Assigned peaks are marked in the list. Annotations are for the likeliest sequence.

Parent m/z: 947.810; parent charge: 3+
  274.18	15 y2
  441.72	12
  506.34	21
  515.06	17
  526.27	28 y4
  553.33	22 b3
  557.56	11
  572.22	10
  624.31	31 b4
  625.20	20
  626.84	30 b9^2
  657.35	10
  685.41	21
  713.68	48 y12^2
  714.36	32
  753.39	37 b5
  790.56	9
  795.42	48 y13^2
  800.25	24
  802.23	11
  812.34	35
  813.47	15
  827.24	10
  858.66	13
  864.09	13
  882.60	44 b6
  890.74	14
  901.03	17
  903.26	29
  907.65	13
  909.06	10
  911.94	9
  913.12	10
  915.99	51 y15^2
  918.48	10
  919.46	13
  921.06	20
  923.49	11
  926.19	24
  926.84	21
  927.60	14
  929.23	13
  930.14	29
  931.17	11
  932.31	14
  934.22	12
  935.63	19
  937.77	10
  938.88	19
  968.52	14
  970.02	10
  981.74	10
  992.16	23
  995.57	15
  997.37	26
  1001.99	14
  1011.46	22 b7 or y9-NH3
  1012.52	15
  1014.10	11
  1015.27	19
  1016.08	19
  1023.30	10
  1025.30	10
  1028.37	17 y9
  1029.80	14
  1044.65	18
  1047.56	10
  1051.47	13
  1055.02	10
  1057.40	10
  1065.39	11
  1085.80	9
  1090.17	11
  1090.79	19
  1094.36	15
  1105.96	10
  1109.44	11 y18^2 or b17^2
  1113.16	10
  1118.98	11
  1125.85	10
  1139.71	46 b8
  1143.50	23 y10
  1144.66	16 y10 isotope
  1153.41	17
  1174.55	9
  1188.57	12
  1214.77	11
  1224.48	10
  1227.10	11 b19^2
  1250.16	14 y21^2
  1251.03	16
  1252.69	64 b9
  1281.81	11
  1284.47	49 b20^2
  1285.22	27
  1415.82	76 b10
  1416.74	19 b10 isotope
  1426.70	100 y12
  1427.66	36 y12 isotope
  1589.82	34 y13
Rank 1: (+229.16)-LPIAEEEQIYPWDTC(+57.02)AAVHDVR (confidence 99%)
PTMs: a TMT 6/10/11-plex tag on the N-terminus and carbamidomethylation on C15
Monoisotopic mass: 2840.4006 Da
Intensity explained: 44%
Bond coverage: 14 of 21
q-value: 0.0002
Source protein: E3 ubiquitin-protein ligase UBR3 (Ubr3, Q5U430)
Organism: Mus musculus
Neutral mass: 2840.408 Da

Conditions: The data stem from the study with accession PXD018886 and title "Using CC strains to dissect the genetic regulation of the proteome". Species: Mus musculus. The sample: material: liver; strain: Collaborative Cross inbred strains (mixed); mixed: 10 Collaborative Cross mice of both sexes plus pooled reference channel. Digestion protease: trypsin. The instrument was Orbitrap Fusion Lumos, and the fragmentation method was CID. MS2 resolution: low (0.5 m/z tolerance).